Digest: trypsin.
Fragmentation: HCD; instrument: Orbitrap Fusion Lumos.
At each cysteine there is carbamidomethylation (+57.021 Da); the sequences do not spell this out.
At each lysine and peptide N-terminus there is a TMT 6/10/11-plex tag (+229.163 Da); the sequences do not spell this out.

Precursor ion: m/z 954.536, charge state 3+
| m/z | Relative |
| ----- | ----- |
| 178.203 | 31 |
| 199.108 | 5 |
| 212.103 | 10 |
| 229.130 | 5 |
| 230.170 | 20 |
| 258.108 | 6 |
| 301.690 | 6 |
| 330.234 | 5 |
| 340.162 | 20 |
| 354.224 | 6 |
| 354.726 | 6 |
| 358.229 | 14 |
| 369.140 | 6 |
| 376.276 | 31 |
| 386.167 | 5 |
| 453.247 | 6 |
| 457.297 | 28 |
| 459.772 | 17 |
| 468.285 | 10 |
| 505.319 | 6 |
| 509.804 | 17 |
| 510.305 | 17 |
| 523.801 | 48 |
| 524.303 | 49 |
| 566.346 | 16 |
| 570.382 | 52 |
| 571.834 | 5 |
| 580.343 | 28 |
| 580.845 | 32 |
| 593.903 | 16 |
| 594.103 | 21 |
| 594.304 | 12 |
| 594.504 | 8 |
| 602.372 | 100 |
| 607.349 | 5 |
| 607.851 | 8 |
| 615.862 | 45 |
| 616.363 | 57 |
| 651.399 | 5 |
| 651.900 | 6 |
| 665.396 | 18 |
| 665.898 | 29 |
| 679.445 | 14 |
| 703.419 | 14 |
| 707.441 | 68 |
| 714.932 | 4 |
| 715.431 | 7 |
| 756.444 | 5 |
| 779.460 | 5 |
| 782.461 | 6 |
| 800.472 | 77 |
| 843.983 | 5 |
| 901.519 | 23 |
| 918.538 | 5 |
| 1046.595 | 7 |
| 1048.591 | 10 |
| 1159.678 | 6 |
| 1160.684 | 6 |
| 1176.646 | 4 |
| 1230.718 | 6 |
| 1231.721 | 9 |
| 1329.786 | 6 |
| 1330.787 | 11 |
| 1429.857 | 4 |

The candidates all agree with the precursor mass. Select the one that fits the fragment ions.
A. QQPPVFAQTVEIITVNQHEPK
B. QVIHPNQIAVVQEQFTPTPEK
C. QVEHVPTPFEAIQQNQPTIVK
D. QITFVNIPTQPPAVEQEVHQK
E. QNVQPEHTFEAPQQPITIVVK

QVIHPNQIAVVQEQFTPTPEK, labeled B. How many b and y ions does each candidate match? 5 for A, 25 for B, 3 for C, 2 for D and 2 for E.

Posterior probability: 0.99
What each peak is:
- internal TP, 199.11
- internal PN, 212.10
- cleaved tag, 230.17
- internal QE, 258.11
- y3 2+, 301.69
- a1, 330.23
- internal PNQ, 340.16
- b4 2+, 354.22
- b1, 358.23
- y1, 376.28
- internal QEQ, 386.17
- internal PNQI, 453.25
- b2, 457.30
- b6 2+, 459.77
- y2, 505.32
- b7 2+, 523.80
- b7 2+ iso1, 524.30
- b3, 570.38
- b8-NH3 2+, 571.83
- b8 2+, 580.34
- b8 2+ iso1, 580.85
- y3, 602.37
- b9-NH3 2+, 607.35
- b9 2+, 615.86
- b9 2+ iso1, 616.36
- b10 2+, 665.40
- b10 2+ iso1, 665.90
- a4, 679.45
- y4, 703.42
- b4, 707.44
- b11 2+, 714.93
- b11 2+ iso1, 715.43
- y5-H2O, 782.46
- y5, 800.47
- y6, 901.52
- b6, 918.54
- b7, 1046.60
- y7, 1048.59
- b8, 1159.68
- b8 iso1, 1160.68
- y8, 1176.65
- b9, 1230.72
- b10, 1329.79